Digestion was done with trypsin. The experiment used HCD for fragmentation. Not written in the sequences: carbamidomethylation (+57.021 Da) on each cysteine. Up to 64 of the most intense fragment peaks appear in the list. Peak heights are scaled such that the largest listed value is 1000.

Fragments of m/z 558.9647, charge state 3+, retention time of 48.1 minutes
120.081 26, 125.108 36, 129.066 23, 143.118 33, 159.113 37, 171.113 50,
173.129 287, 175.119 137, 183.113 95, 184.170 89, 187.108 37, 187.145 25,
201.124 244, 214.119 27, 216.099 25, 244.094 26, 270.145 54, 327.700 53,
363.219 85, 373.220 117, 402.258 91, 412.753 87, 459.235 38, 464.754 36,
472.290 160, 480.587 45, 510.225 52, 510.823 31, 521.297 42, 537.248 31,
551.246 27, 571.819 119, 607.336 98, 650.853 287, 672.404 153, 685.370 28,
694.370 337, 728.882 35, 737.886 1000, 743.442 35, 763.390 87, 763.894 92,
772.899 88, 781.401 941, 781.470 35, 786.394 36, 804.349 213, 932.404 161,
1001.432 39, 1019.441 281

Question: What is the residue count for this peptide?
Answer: Peptide length = 16 residues.

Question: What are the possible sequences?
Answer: LSSSSATLLNSPDRAR
Estimated confidence: 99%

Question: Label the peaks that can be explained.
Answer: 173.129 [a2] | 175.119 [y1] | 183.113 [b2-H2O] | 201.124 [b2] | 270.145 [b3-H2O] | 402.258 [y3] | 464.754 [y8²⁺] | 521.297 [y9²⁺] | 571.819 [y10²⁺] | 607.336 [y11²⁺] | 650.853 [y12²⁺] | 685.370 [y13-H2O²⁺] | 694.370 [y13²⁺] | 728.882 [y14-H2O²⁺] | 737.886 [y14²⁺] | 781.401 [y15²⁺]

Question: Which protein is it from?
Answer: Ensconsin (MAP7, Q14244), residues 199 to 214.

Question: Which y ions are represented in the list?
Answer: y1, y3, y8, y9, y10, y11, y12, y13, y14 and y15.

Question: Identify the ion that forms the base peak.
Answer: That peak, m/z 737.886, is y14²⁺: the last 14 residues (SSSATLLNSPDRAR), charge 2+.